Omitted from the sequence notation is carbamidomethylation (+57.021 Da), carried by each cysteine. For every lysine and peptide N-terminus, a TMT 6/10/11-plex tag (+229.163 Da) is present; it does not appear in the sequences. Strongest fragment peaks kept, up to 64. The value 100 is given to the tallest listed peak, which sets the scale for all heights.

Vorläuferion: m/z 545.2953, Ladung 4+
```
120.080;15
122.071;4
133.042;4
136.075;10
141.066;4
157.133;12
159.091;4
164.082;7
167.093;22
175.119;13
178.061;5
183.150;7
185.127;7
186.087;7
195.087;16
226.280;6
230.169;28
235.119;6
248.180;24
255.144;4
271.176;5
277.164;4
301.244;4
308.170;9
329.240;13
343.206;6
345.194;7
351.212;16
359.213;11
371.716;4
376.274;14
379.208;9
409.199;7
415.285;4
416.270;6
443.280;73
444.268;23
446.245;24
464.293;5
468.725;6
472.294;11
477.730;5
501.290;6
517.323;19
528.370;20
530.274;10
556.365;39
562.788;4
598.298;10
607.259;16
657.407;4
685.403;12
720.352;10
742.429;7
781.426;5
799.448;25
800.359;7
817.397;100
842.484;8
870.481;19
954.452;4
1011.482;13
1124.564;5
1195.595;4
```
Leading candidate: VNIEGGAIALGHPLGASGCR (99%)
Formula: C90[13C]4H157N28[15N]O28S
Calculated mass: 2177.1578 Da
Precursor mass error: -2.6 ppm
Protein: Acetyl-CoA acetyltransferase, cytosolic (ACAT2, Q9BWD1)
Taxon: Homo sapiens
Precursor neutral mass: 2177.152 Da
Residues the ladder does not order: G15-C19
What each peak is: immonium C(cam) = 133.04, AI-CO internal = 157.13, GH-CO internal = 167.09, y1+ = 175.12, AI internal = 185.13, GGA internal = 186.09, GH internal = 195.09, tag ion = 230.17, HP internal = 235.12, a1+ = 301.24, LGH internal = 308.17, b1+ = 329.24, ALGH internal = 379.21, y8++ = 409.20, a2+ = 415.29, b2+ = 443.28, y9-H2O++ = 468.73, y9++ = 477.73, a3+ = 528.37, b3+ = 556.37, y11++ = 562.79, y12++ = 598.30, y6+ = 607.26, a4+ = 657.41, b4+ = 685.40, y7+ = 720.35, b5+ = 742.43, b6-H2O+ = 781.43, b6+ = 799.45, y8-NH3+ = 800.36, y8+ = 817.40, b7+ = 870.48, y9+ = 954.45, y10+ = 1011.48, y11+ = 1124.56, y12+ = 1195.60

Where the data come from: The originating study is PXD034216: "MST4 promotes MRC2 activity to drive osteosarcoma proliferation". Species: Homo sapiens. Recorded for this sample: strain: SaOS-2; material: osteosarcoma cells; tmt mix: MST4 overexpression and empty vector control, three replicates each. Proteolysis was carried out with trypsin. Peptides were fragmented with HCD and the spectra were recorded on Orbitrap Fusion.